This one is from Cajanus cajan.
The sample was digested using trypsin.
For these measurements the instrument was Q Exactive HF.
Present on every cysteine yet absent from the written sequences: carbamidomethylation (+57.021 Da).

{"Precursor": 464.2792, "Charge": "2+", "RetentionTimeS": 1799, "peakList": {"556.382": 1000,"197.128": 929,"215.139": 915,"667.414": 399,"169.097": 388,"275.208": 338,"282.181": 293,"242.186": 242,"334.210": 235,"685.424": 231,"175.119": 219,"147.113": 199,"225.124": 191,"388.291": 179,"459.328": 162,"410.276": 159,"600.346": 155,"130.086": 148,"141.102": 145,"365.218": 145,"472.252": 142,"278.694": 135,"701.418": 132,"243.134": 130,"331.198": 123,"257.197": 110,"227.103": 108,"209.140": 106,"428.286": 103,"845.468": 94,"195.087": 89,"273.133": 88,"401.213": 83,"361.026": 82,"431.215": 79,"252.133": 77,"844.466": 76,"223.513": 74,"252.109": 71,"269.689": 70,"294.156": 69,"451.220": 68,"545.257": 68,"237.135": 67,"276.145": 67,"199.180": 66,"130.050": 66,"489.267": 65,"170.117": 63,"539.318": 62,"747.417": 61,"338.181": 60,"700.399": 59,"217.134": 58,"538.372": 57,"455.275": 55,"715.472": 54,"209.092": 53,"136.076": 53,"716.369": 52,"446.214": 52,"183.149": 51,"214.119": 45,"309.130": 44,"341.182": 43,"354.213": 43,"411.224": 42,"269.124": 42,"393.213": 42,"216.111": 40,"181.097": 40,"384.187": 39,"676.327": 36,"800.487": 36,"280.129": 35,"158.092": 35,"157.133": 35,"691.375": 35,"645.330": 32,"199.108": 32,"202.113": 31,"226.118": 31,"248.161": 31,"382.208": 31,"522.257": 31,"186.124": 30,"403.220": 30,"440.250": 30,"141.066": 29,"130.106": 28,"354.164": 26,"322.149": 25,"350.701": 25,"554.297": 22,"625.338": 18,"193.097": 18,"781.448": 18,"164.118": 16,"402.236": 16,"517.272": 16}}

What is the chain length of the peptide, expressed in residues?
8 residues in total.

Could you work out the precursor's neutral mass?
926.544 Da, i.e. (m/z − 1.00728) × 2.

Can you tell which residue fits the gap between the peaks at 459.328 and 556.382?
Delta = 97.054; match: proline (P) (residue mass 97.053).

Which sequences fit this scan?
EIEPALKK (confidence 99%)

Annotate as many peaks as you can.
556.382 y5, 215.139 a2, 667.414 y6-18, 275.208 y2, 282.181 PAL internal, 334.210 y6-18^2+, 685.424 y6, 147.113 y1, 225.124 b2-18, 388.291 y3, 459.328 y4, 410.276 PALK internal, 130.086 y1-17, 278.694 y5^2+, 243.134 b2, 257.197 y2-18, 451.220 b4-18, 455.275 prec-18^2+, 411.224 IEPA internal, 522.257 b5-18, 354.164 b3-18, 781.448 b7
Apparently also in the isolation window: HGVHNPFKAPER [z=3] - 175.119 y1, 195.087 b2, 294.156 b3, 401.213 y3, 431.215 b4, 472.252 y4, 545.257 b5, 600.346 y5, 747.417 y6, 844.466 y7